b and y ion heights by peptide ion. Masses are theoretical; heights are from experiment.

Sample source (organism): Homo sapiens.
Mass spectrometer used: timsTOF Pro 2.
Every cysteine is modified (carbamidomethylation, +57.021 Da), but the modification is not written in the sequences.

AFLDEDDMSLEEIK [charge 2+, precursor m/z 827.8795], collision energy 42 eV
389.24 / 100 <y3>
447.22 / 55 <b4>
518.28 / 51 <y4>
576.27 / 50 <b5>
631.37 / 15 <y5>
718.40 / 61 <y6>
849.44 / 15 <y7>
937.36 / 22 <b8>
964.47 / 6 <y8>
1024.39 / 33 <b9>
1079.49 / 43 <y9>
1208.54 / 76 <y10>
1323.56 / 58 <y11>
1436.65 / 29 <y12>
1583.71 / 38 <y13>

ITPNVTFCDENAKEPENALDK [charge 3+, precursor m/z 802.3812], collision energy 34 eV
525.30 / 37 <b5>
560.30 / 71 <y5>
786.40 / 34 <y7>
890.40 / 68 <y15^2>
940.92 / 73 <y16^2>
990.45 / 100 <y17^2>
1043.54 / 23 <y9>
1048.48 / 67 <b9>
1096.00 / 95 <y19^2>
1146.53 / 64 <y20^2>

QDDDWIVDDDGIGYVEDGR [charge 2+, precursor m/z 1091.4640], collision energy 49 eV
232.14 / 96 <y2>
347.17 / 100 <y3>
474.15 / 92 <b4>
476.21 / 83 <y4>
575.28 / 89 <y5>
660.23 / 68 <b5>
738.34 / 47 <y6>
773.31 / 80 <b6>
795.36 / 68 <y7>
872.38 / 68 <b7>
908.45 / 62 <y8>
965.47 / 42 <y9>
1080.50 / 53 <y10>
1195.52 / 46 <y11>
1217.46 / 27 <b10>
1274.48 / 74 <b11>
1310.55 / 42 <y12>
1409.62 / 44 <y13>

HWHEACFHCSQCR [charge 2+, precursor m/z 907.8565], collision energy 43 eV
324.15 / 100 <b2>
461.20 / 48 <b3>
463.21 / 50 <y3>
550.24 / 28 <y4>
710.27 / 39 <y5>
821.31 / 45 <b6>
847.33 / 48 <y6>
1154.43 / 31 <y8>
1225.47 / 44 <y9>
1354.51 / 34 <y10>
1491.57 / 48 <y11>

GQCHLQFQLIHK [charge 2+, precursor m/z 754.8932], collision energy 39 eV
510.34 / 44 <y4>
724.32 / 60 <b6>
785.47 / 78 <y6>
871.39 / 50 <b7>
913.53 / 67 <y7>
999.45 / 62 <b8>
1026.61 / 25 <y8>
1112.53 / 40 <b9>
1163.67 / 100 <y9>

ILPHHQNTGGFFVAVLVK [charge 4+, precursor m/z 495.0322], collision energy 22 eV
359.27 / 65 <y3>
458.33 / 39 <y4>
499.76 / 26 <b9^2>
528.27 / 100 <b10^2>
529.37 / 78 <y5>
598.35 / 47 <b5>
601.81 / 37 <b11^2>
628.44 / 65 <y6>
675.34 / 90 <b12^2>
690.39 / 38 <y13^2>
724.88 / 68 <b13^2>
726.40 / 39 <b6>
760.39 / 49 <b14^2>
775.51 / 32 <y7>
827.45 / 45 <y15^2>
1055.54 / 17 <b10>
1202.61 / 46 <b11>

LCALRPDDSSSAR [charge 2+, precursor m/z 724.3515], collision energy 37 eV
345.16 / 34 <b3>
507.25 / 42 <y5>
614.34 / 51 <b5>
622.28 / 89 <y6>
737.31 / 100 <y7>
826.42 / 9 <b7>
834.36 / 52 <y8>
941.45 / 34 <b8>
990.46 / 23 <y9>
1028.48 / 25 <b9>
1115.52 / 27 <b10>